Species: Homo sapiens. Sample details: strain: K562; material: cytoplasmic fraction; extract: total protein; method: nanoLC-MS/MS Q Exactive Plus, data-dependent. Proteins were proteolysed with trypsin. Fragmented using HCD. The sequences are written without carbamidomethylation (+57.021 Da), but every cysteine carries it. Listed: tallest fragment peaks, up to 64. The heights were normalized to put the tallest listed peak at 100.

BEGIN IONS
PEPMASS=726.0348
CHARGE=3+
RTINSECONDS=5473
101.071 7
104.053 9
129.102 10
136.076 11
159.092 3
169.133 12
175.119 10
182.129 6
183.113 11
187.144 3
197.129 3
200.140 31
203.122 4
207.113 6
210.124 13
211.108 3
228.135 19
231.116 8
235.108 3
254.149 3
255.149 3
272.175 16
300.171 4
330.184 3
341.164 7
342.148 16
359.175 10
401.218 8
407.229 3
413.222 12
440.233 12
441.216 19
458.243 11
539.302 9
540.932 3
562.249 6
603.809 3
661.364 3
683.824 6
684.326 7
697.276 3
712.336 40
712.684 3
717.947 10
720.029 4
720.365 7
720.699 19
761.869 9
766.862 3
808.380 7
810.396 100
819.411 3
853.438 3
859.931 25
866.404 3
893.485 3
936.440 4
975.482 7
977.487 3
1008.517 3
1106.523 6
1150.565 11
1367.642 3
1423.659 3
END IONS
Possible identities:
* QVMVVPVGPTCDEYAQKVR | very strong, 99%
Modifications: only the fixed ones
Calculated monoisotopic mass: 2175.0816 Da
Mass error: +0.4 ppm
Backbone bonds with an ion: 10 of 18
Source protein: Threonine--tRNA ligase 1, cytoplasmic (TARS1, P26639)
Position in protein: 620-638
Identified fragments:
y1 +R: 175.119
y7: 893.485
y8 +D: 1008.517
y11^2 +PTC: 683.824
y12 +G: 1423.659
y12^2: 712.336
y13^2 +V: 761.869
y14^2 +P: 810.396
y15^2 +V: 859.931
b2 +QV: 228.135
b3 +M: 359.175
b4 +V: 458.243
b2-18: 210.124
b2-17: 211.108
b3-18: 341.164
b3-17: 342.148
b4-18: 440.233
b4-17: 441.216
b5-18: 539.302
b11-18: 1150.565
a1: 101.071
a2: 200.140
precursor-18^3: 720.029
precursor-17^3: 720.365
VP-28 internal: 169.133
VP internal: 197.129
VM-28 internal: 203.122
YA-28 internal: 207.113
VM internal: 231.116
YA internal: 235.108
PVG internal: 254.149
VMV internal: 330.184
M immonium: 104.053
Y immonium: 136.076
y11^2 iso1: 684.326